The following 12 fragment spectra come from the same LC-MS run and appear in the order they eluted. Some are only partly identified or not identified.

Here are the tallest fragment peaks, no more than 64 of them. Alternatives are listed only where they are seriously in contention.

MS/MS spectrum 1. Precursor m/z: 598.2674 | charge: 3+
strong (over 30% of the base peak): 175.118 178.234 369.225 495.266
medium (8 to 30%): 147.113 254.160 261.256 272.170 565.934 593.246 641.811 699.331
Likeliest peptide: RPKEEDTS(+79.97)AGTGDPPR (0.50) / RPKEEDT(+79.97)SAGTGDPPR (0.30)
Fragment matches for the leading candidate: y1 = 175.118, b2 = 254.160, y2 = 272.170, y3 = 369.225

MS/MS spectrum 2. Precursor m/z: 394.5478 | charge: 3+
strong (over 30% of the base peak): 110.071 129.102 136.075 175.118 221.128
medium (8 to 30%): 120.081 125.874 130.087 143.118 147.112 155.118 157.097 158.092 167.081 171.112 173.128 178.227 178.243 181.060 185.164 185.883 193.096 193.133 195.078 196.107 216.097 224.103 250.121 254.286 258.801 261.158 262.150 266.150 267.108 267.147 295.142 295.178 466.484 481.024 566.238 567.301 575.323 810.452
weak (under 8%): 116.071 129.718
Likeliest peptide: none found

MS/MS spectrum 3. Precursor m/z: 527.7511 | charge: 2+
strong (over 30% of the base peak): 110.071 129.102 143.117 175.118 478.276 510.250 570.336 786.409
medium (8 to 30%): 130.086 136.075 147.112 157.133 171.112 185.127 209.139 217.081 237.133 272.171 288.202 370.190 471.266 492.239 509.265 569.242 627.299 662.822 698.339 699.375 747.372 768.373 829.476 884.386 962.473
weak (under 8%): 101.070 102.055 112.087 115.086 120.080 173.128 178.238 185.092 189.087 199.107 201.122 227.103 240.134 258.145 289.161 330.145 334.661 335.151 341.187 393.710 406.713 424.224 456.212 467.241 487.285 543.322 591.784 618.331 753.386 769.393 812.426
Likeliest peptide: AVSEVS(+79.97)INR (0.95)
Modified residues: phosphorylation on S6; Bond coverage: 6 of 8; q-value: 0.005; Taxon: Mus musculus
Fragment matches: Imm-E = 102.055, Imm-R-NH3 = 112.087, a2 = 143.117, b2 = 171.112, y1 = 175.118, SE-CO internal = 189.087, SE internal = 217.081, b3-H2O = 240.134, b3 = 258.145, y2 = 289.161, y5^2 = 334.661, y7-H3PO4^2 = 393.710, y4-H3PO4 = 471.266, y4 = 569.242, y5-H3PO4 = 570.336, y6-H3PO4 = 699.375, y7-H3PO4 = 786.409, y7 = 884.386

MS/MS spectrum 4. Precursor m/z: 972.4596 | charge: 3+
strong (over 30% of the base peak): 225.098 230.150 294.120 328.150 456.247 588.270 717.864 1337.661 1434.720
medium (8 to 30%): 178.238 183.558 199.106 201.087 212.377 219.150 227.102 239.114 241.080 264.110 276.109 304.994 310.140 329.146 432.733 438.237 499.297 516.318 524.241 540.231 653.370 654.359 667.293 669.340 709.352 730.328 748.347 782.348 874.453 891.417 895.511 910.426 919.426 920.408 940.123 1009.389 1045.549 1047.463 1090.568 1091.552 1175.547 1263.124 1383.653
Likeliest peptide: SHS(+79.97)PTHTPTPETKPPTEDELHQQIK (0.55) / SHSPTHTPT(+79.97)PETKPPTEDELHQQIK (0.20) / SHSPTHT(+79.97)PTPETKPPTEDELHQQIK (0.05)
Fragment matches for the leading candidate: PT internal = 199.106, b2 = 225.098, PE internal = 227.102, TK internal = 230.150, TH internal = 239.114, b3-H3PO4 = 294.120, TPE-H2O internal = 310.140, TPE internal = 328.150, PETK internal = 456.247, y4-NH3 = 499.297, y4 = 516.318, PPTED internal = 540.231, y5 = 653.370, y11^2 = 669.340, y12-NH3^2 = 709.352, y12^2 = 717.864, b7-H3PO4 = 730.328, y7 = 895.511, y11 = 1337.661, b13-H3PO4 = 1383.653, y12 = 1434.720

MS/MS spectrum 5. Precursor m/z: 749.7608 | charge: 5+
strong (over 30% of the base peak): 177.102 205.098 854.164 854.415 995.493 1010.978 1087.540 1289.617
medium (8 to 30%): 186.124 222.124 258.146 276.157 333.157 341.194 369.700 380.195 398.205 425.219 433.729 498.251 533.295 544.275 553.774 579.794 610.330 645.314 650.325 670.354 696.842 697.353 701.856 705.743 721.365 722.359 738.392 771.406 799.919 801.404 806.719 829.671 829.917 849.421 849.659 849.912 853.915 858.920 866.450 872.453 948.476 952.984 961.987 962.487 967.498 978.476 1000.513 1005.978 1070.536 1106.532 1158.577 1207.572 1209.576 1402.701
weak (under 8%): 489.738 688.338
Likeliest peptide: GFQPSRPTAQQEPDGKPASS(+79.97)PVIMASQTTHKEEK (0.75) / GFQPSRPTAQQEPDGKPAS(+79.97)SPVIMASQTTHKEEK (0.15)
Taxon: Mus musculus
Fragment matches for the leading candidate: a2 = 177.102, GK internal = 186.124, b2 = 205.098, y2-H2O = 258.146, y2 = 276.157, b3 = 333.157, PSR internal = 341.194, PTAQ internal = 398.205, y4 = 533.295, y9^2 = 544.275, y10^2 = 579.794, PSRPTA internal = 610.330, y11^2 = 645.314, y5 = 670.354, y12^2 = 701.856, y6 = 771.406, y14^2 = 799.919, y22^3 = 806.719, b16-H2O^2 = 853.915, b8-NH3 = 854.415, y7 = 872.453, y18-H3PO4^2 = 961.987, y18-H3PO4^2 M+1 = 962.487, y8 = 1000.513, y18^2 = 1010.978, b10 = 1070.536, y9 = 1087.540, y10 = 1158.577, y22^2 = 1209.576, y11 = 1289.617, y12 = 1402.701

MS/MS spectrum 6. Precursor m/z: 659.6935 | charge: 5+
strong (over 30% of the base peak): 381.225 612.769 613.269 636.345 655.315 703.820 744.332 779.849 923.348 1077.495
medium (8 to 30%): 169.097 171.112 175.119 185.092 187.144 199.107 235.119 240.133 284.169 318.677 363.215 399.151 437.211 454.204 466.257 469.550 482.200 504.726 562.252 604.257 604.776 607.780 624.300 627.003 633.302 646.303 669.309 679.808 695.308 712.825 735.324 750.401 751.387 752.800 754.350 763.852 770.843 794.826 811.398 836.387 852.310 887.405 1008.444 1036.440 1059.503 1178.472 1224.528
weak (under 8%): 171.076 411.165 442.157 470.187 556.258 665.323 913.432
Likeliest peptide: TPSELHNDNFS(+79.97)LSTIAEGSHPNDDPSAPHK (0.95)
Modified residues: phosphorylation on S11; Bond coverage: 12 of 29; Taxon: Mus musculus
Fragment matches: AP internal = 169.097, a2 = 171.112, PS internal = 185.092, b2 = 199.107, HP internal = 235.119, y2 = 284.169, y6^2 = 318.677, y3-H2O = 363.215, y3 = 381.225, EGSH internal = 411.165, PNDD internal = 442.157, b9^2 = 504.726, y11^2 = 607.780, b11-H3PO4^2 = 612.769, b11-H3PO4^2 M+1 = 613.269, y6 = 636.345, b6 = 665.323, b12-H3PO4^2 = 669.309, y13^2 = 679.808, b13-H3PO4^2 = 712.825, y14-H2O^2 = 735.324, y14^2 = 744.332, b13-H2O^2 = 752.800, y15-H2O^2 = 770.843, y15^2 = 779.849, y16^2 = 836.387, b9 = 1008.444, y10 = 1077.495, b11-H3PO4 = 1224.528

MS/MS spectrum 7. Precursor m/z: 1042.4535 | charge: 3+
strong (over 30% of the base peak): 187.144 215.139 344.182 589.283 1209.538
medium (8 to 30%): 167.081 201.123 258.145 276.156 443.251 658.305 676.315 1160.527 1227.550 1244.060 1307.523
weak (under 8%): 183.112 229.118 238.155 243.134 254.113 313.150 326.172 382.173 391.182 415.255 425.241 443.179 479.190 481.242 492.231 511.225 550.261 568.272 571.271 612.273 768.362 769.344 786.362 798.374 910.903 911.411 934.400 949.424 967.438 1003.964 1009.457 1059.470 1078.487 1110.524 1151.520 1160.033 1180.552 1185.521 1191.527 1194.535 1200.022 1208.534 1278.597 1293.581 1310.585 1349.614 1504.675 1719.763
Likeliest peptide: TLEVVS(+79.97)PSQSVTGSAGHTPYYQS(+79.97)PTDEK (0.70) / TLEVVS(+79.97)PSQSVTGSAGHT(+79.97)PYYQSPTDEK (0.20)
Taxon: Mus musculus
Fragment matches for the leading candidate: VT-H2O internal = 183.112, a2 = 187.144, VT internal = 201.123, b2 = 215.139, EV internal = 229.118, LE internal = 243.134, y2-H2O = 258.145, y2 = 276.156, PSQ internal = 313.150, b3-H2O = 326.172, b3 = 344.182, y3 = 391.182, a4 = 415.255, b4-H2O = 425.241, PTDE internal = 443.179, b4 = 443.251, y4 = 492.231, y5-H2O = 571.271, y5 = 589.283, y6-H3PO4 = 658.305, y7-H3PO4 = 786.362, y17-H3PO4^2 = 910.903, y17-H3PO4^2 M+1 = 911.411, y8-H3PO4 = 949.424, y19-H3PO4^2 = 1003.964, y22-H3PO4^2 = 1160.033, y22-H3PO4^2 M+1 = 1160.527, y22-H2O^2 = 1200.022, y10-H3PO4 = 1209.538, y10 = 1307.523, y11-H3PO4 = 1310.585, y13-H3PO4 = 1504.675, y16-H3PO4 = 1719.763

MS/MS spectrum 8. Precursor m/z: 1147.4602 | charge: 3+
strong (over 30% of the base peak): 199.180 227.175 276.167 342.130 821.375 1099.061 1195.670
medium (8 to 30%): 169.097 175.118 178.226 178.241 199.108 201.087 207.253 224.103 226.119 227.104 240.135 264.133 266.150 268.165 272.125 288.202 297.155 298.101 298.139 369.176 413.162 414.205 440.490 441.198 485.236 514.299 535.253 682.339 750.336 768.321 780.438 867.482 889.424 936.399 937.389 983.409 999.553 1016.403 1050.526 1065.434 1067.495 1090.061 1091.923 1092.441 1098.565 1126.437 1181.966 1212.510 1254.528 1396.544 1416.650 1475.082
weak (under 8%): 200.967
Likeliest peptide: LLAPEDVKQS(+79.97)PDEFC(+57.02)HS(+79.97)DFEDASQGSDTR (0.90)
Modified residues: phosphorylation on S10, carbamidomethylation on C15 and phosphorylation on S17; Bond coverage: 8 of 28; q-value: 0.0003; Taxon: Mus musculus
Fragment matches: y1 = 175.118, a2 = 199.180, b2 = 227.175, y2 = 276.167, APE internal = 298.139, PED internal = 342.130, PEDV internal = 441.198, y7 = 750.336, y8 = 821.375, y9 = 936.399, y10 = 1065.434, y11 = 1212.510, y13-H3PO4 = 1396.544

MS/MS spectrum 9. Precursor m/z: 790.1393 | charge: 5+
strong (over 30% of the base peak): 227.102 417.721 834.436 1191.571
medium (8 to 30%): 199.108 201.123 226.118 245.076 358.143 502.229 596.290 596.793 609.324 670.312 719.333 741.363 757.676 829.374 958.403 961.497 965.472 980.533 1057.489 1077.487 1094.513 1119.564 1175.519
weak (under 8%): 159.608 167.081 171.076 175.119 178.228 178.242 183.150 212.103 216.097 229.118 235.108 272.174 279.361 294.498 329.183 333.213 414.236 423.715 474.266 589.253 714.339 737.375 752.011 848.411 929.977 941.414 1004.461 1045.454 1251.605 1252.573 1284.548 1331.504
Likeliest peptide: DLKGPSSQEDESGGLEDS(+79.97)PDRGAC(+57.02)STPEMPQFESVK (0.50) / DLKGPSSQEDES(+79.97)GGLEDSPDRGAC(+57.02)STPEMPQFESVK (0.15) / DLKGPSSQEDESGGLEDSPDRGAC(+57.02)ST(+79.97)PEMPQFESVK (0.10) / DLKGPSSQEDESGGLEDSPDRGAC(+57.02)S(+79.97)TPEMPQFESVK (0.10)
Taxon: Mus musculus
Fragment matches for the leading candidate: b4-NH3^2 = 199.108, a2 = 201.123, SQ internal = 216.097, PQ internal = 226.118, PE internal = 227.102, b2 = 229.118, ED internal = 245.076, y3 = 333.213, PEM internal = 358.143, b4 = 414.236, y7^2 = 417.721, PQFE internal = 502.229, y10^2 = 596.290, y10^2 M+1 = 596.793, y5 = 609.324, y7 = 834.436, y8 = 965.472, y9-NH3 = 1077.487, y9 = 1094.513, y10 = 1191.571

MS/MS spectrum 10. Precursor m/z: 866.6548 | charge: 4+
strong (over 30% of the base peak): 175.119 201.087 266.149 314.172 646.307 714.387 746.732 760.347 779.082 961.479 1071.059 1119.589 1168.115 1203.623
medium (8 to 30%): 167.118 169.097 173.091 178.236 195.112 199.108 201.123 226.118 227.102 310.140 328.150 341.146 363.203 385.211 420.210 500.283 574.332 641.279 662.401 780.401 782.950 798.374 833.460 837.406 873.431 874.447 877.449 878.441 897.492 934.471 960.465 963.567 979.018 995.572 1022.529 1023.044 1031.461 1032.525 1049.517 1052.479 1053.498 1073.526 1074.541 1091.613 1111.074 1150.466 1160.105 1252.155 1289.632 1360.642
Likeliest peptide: AELAPETTET(+79.97)PVETPETVQATDLSLNPEEGSK (0.45) / AELAPETTETPVET(+79.97)PETVQATDLSLNPEEGSK (0.20) / AELAPETT(+79.97)ETPVETPETVQATDLSLNPEEGSK (0.10) / AELAPET(+79.97)TETPVETPETVQATDLSLNPEEGSK (0.10)
Taxon: Mus musculus
Fragment matches for the leading candidate: a2 = 173.091, b2 = 201.087, PET-H2O internal = 310.140, b3 = 314.172, PET internal = 328.150, NPE internal = 341.146, b4 = 385.211, y4 = 420.210, y6 = 646.307, y7 = 760.347, y8 = 873.431, y9 = 960.465, y12 = 1289.632

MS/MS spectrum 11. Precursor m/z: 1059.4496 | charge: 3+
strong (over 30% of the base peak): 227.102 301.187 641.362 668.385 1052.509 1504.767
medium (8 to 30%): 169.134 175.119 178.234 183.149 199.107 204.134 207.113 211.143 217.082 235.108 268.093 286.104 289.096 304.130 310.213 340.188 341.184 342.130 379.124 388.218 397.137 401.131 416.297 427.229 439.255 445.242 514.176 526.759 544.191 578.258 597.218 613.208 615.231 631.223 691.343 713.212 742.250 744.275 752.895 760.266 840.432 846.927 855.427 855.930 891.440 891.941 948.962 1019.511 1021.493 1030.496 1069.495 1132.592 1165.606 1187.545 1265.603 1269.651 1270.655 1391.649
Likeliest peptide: (+42.01)-ASES(+79.97)DTEEFYDAPEDVHLGTGYPVGSPGK (0.65) / (+42.01)-AS(+79.97)ESDTEEFYDAPEDVHLGTGYPVGSPGK (0.20) / (+42.01)-ASESDT(+79.97)EEFYDAPEDVHLGTGYPVGSPGK (0.05)
Taxon: Mus musculus
Fragment matches for the leading candidate: y2 = 204.134, y3 = 301.187, PVGS internal = 341.184, PED internal = 342.130, y4 = 388.218, y5-H2O = 427.229, y5 = 445.242, b5-H3PO4 = 514.176, PEDVH internal = 578.258, b6-H3PO4 = 615.231, y7 = 641.362, PEDVHL internal = 691.343, b6 = 713.212, b7-H3PO4 = 744.275, y17-NH3^2 = 846.927, y17^2 = 855.427, y17^2 M+1 = 855.930, y11 = 1019.511, y20-NH3^2 = 1021.493, y12 = 1132.592, y13 = 1269.651, y13 M+1 = 1270.655

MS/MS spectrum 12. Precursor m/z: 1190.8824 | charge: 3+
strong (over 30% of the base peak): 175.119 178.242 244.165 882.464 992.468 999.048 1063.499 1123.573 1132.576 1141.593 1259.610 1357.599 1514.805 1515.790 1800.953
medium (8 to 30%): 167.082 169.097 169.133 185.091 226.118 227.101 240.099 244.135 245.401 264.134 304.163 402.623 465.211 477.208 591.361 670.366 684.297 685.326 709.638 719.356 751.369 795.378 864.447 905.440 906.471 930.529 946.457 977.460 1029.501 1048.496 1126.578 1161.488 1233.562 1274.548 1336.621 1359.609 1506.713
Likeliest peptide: none found

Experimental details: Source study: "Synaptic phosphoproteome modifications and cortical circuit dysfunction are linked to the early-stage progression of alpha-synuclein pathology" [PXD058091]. The sample material stems from Mus musculus. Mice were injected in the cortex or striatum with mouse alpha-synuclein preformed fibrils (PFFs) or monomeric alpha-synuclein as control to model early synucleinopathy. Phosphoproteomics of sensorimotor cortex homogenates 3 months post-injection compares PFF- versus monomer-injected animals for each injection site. The sample: strain: C57; material: sensorimotor cortex homogenate; treatment: alpha-synuclein preformed fibrils; time: 3 months post-injection; extract: phosphopeptide enrichment (PolyMAC). The digesting enzyme was trypsin. Run on Orbitrap Fusion Lumos, fragmented with HCD.